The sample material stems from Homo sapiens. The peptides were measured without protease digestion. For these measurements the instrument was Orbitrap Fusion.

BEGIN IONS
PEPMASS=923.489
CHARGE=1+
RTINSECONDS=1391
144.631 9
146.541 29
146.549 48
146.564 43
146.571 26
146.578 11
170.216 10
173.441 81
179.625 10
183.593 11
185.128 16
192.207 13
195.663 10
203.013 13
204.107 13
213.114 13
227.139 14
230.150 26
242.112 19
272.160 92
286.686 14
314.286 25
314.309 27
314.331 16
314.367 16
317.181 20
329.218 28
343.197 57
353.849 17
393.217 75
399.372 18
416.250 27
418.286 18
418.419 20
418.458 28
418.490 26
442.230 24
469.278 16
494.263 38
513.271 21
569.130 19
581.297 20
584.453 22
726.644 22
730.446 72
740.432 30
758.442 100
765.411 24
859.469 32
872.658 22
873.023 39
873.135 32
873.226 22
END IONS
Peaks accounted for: 393.217 y3 +KVM[+15.9949], 494.263 y4 +T, 581.297 y5 +S, 765.411 y7 +IA, 272.160 b3 +SAI, 343.197 b4 +A, 758.442 b8, 329.218 y3-CH4SO, 513.271 b6-H2O, 740.432 b8-H2O, 730.446 a8, 317.181 STK internal, 416.250 STKV internal
Proposed peptides: {"SAIASTKVM[+15.9949]": "near certain"}
Mods: oxidation on M9
Molecular formula: C38H70N10O14S
Share of listed intensity explained: 40%
Backbone bonds with an ion: 6 of 8
From protein: Armadillo repeat-containing protein 1 (ARMC1, Q9NVT9)
Species: Homo sapiens
Stretches of unproven order: S1-A2, K7-V8